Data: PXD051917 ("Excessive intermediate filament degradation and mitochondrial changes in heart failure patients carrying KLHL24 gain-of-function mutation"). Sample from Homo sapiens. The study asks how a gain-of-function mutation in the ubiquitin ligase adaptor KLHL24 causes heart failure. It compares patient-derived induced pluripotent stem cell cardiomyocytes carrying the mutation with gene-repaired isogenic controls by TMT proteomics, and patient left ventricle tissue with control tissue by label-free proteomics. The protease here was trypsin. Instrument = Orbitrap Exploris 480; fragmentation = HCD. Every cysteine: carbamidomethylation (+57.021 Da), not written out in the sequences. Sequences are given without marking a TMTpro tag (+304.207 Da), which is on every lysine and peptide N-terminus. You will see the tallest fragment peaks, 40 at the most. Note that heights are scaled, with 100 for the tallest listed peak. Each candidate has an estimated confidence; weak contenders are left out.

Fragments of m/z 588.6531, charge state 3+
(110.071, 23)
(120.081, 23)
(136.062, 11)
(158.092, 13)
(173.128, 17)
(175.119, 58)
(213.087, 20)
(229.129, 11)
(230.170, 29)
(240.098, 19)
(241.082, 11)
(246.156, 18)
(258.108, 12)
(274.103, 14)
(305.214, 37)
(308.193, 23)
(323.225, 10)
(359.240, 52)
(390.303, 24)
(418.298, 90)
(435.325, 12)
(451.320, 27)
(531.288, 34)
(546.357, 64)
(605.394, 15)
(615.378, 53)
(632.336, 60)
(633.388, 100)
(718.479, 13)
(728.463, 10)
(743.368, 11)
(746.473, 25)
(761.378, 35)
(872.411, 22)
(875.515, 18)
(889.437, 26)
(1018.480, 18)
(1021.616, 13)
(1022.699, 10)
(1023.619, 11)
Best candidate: LQSLEQETGDIAR
Chance of being right: 0.99
Could also be: nothing close
Chemical formula: C68[13C]7H127N19[15N]2O27
Calculated monoisotopic mass: 1762.9386 Da
Error: -0.6 ppm
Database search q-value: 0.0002
Protein match: Obscurin (OBSCN, Q5VST9)
Protein's organism: Homo sapiens
Observed mass: 1762.937 Da
Explained peaks:
ion	m/z
y(1)	175.12
y(2)	246.16
y(3)	359.24
y(5)	531.29
y(6)	632.34
y(7)	761.38
y(8)	889.44
y(9)	1018.48
b(1)	418.30
b(2)	546.36
b(3)	633.39
b(4)	746.47
b(5)	875.52
y(1)-NH3	158.09
y(2)-NH3	229.13
y(7)-H2O	743.37
y(8)-NH3	872.41
b(3)-H2O	615.38
b(4)-H2O	728.46
a(1)	390.30
a(3)	605.39
a(4)	718.48
int. EQ-H2O	240.10
int. EQ	258.11
int. TGD	274.10
cleaved tag	305.21